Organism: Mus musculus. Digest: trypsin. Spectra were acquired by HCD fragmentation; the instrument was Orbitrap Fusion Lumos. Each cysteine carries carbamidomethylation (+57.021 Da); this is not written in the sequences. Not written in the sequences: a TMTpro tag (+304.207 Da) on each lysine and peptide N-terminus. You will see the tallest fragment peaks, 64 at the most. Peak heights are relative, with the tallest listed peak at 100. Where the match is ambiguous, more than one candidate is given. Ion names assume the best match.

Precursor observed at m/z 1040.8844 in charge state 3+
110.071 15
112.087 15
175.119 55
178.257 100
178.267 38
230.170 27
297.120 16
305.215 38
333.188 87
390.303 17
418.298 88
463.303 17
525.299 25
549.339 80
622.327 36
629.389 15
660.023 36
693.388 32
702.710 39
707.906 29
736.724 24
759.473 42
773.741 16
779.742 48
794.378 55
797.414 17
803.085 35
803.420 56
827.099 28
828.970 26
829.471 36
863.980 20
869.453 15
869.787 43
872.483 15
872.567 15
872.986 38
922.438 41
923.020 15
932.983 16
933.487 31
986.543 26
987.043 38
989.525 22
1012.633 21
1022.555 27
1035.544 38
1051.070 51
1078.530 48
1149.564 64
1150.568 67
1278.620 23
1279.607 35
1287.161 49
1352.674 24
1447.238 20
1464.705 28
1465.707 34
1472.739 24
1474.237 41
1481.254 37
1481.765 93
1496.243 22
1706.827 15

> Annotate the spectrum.
b1 = 418.298 | y3 = 333.188 | b2 = 549.339 | y12 iso1 = 1150.568 | y12 = 1149.564 | y1 = 175.119 | y8 = 794.378 | y11 = 1078.530 | b4 = 759.473 | y9 = 922.438 | tag ion = 305.215 | b14^2 iso1 = 987.043 | b11^2 iso1 = 829.471 | y15 iso1 = 1465.707 | b9^2 = 707.906 | y15 = 1464.705 | b11^2 = 828.970 | b14^2 = 986.543 | y13 = 1278.620 | b12-NH3^2 = 863.980 | a1 = 390.303 | b5 = 872.567 | immonium R-NH3 = 112.087 | b12^2 = 872.483 | y17 = 1706.827

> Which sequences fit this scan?
LMPLLRQEELESVEAGVQGGAFEGTR
Match confidence: confident, 99%

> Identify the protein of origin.
EH domain-containing protein 2 (Ehd2, Q8BH64), residues 393 to 418.